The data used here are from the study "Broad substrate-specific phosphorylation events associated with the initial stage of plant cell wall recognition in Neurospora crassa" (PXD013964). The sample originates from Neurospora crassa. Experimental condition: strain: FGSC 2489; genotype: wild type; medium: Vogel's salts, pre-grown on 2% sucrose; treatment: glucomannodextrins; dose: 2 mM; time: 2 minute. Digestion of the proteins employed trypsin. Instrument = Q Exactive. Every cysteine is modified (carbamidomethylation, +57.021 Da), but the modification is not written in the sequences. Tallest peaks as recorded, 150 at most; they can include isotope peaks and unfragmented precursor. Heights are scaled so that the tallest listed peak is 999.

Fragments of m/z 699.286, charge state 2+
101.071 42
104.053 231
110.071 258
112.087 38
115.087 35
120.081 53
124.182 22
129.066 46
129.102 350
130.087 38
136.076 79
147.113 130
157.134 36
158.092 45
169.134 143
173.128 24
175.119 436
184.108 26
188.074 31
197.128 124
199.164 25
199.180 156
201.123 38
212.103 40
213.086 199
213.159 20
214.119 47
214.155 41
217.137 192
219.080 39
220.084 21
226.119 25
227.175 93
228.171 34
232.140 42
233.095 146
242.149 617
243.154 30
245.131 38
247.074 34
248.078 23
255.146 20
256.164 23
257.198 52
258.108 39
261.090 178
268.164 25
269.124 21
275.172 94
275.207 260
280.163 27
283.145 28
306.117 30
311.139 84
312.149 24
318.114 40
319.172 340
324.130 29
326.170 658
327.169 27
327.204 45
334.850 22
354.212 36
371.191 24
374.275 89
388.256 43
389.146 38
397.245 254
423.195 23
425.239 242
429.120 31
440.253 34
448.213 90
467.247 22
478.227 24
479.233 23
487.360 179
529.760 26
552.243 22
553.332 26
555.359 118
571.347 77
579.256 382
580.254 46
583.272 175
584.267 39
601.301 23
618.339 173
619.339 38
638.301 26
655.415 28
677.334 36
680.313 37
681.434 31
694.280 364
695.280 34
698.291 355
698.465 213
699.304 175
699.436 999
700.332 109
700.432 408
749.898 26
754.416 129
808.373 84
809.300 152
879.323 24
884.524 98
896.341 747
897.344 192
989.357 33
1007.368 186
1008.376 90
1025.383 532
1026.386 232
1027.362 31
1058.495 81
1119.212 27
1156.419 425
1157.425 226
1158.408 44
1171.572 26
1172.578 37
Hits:
#1 GAIMESDDMEGSR [confident]
PTMs: none
Chemical formula: C53H88N16O24S2
Calculated mass: 1396.5599 Da
Protein's organism: Neurospora crassa
Observed mass: 1396.557 Da
Fragment annotation: y1 (175.12); y3 (319.17); y4 (448.21); y5 (579.26); y6 (694.28); y7 (809.30); y8 (896.34); y9 (1025.38); y10 (1156.42); b2 (129.07); b3 (242.15); y1-NH3 (158.09); y8-NH3 (879.32); y9-H2O (1007.37); a2 (101.07); a3 (214.16); internal IM-CO (217.14); internal DM-CO (219.08); internal ME-CO (233.10); internal IM (245.13); internal DM (247.07); internal ME (261.09); internal MEG (318.11); imm. M (104.05); imm. R-NH3 (112.09); b3 13C (243.15); y5 13C (580.25); y6 13C (695.28); y8 13C (897.34); y9-H2O 13C (1008.38); y9 13C (1026.39); y10 13C (1157.43)